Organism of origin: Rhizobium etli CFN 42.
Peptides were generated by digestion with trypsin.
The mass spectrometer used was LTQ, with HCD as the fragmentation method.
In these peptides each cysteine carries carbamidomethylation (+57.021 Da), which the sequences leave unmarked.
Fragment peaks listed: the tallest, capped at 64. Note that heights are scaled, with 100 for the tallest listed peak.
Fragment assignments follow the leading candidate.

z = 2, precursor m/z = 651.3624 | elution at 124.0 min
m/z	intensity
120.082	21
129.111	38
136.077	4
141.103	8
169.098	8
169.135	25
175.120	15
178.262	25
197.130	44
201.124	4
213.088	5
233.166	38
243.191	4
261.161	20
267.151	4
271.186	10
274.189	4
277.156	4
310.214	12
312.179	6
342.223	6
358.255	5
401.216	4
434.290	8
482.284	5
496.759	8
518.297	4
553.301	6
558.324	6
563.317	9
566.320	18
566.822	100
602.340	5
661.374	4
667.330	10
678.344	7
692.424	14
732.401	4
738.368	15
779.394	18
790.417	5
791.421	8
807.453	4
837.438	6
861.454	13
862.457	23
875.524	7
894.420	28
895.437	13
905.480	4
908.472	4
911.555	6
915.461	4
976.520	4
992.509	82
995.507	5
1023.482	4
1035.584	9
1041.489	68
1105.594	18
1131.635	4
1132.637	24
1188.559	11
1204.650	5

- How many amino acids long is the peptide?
  11 residues long.

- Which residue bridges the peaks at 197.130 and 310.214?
  Peak-to-peak difference 113.084; matches leucine or isoleucine (L/I), residue mass 113.084.

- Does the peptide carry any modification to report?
  No modifications to list.

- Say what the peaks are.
  175.120 = y1 +R | 274.189 = y2 +V | 992.509 = y8 | 496.759 = y8(2+) | 1105.594 = y9 +L | 553.301 = y9(2+) | 197.130 = b2 +PV | 310.214 = b3 +L | 169.135 = a2 | 136.077 = imm Y

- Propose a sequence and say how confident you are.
  PVLPYTIDEVR - 99%